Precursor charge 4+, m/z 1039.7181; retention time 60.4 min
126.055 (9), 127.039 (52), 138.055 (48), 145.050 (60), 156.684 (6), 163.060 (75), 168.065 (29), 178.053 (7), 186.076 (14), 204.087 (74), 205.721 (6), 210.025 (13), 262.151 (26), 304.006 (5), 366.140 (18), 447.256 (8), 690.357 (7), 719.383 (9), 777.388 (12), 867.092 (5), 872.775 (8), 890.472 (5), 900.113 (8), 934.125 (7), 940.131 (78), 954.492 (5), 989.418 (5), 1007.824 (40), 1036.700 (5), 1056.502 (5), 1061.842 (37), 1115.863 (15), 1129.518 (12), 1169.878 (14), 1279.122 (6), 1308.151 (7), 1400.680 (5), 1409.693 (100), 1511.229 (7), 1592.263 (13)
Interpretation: no reliable match
Measured neutral mass: 4154.843 Da

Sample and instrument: In terms of species, the sample is from Homo sapiens. Experimental condition: material: oocyte (single cell); time: metaphase II; treatment: in vivo maturation. enzyme=trypsin. These are HCD spectra acquired on Q Exactive HF.